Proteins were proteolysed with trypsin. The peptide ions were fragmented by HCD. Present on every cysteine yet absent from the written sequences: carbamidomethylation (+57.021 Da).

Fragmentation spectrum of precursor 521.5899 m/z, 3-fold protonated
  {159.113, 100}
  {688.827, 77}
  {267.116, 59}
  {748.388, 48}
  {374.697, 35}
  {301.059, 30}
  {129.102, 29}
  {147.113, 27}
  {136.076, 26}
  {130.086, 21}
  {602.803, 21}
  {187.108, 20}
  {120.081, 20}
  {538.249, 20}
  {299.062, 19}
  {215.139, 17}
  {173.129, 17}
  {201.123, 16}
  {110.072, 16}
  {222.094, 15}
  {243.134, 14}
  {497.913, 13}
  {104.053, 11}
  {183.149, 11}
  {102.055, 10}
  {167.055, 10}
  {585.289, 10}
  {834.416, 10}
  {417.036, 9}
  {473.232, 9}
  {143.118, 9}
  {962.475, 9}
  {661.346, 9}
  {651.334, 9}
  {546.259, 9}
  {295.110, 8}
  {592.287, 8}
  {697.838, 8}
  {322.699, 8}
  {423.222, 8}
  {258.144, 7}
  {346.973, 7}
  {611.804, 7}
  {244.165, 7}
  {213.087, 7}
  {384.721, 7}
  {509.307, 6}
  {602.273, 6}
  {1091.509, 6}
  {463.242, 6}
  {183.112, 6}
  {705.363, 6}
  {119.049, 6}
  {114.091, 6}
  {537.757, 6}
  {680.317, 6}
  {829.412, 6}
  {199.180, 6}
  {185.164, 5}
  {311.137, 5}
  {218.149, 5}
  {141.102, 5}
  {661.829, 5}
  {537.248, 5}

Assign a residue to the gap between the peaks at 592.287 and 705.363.
The gap equals 113.076 and corresponds to leucine or isoleucine (L/I), which has a residue mass of 113.084.

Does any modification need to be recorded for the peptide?
None.

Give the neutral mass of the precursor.
Neutral mass = 3 × (m/z − 1.00728) = 1561.748 Da.

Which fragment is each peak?
m/z 147.113: y1
m/z 463.242: y3
m/z 592.287: y4
m/z 705.363: y5
m/z 834.416: y6
m/z 962.475: y7
m/z 1091.509: y8
m/z 546.259: y8^2
m/z 602.803: y9^2
m/z 688.827: y11^2
m/z 187.108: b2
m/z 129.102: y1-H2O
m/z 130.086: y1-NH3
m/z 473.232: y7-NH3^2
m/z 537.248: y8-H2O^2
m/z 537.757: y8-NH3^2
m/z 680.317: y11-NH3^2
m/z 159.113: a2
m/z 102.055: imm E

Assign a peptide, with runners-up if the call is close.
SVGDIEQELERCK
Confidence in the match: very high, 99%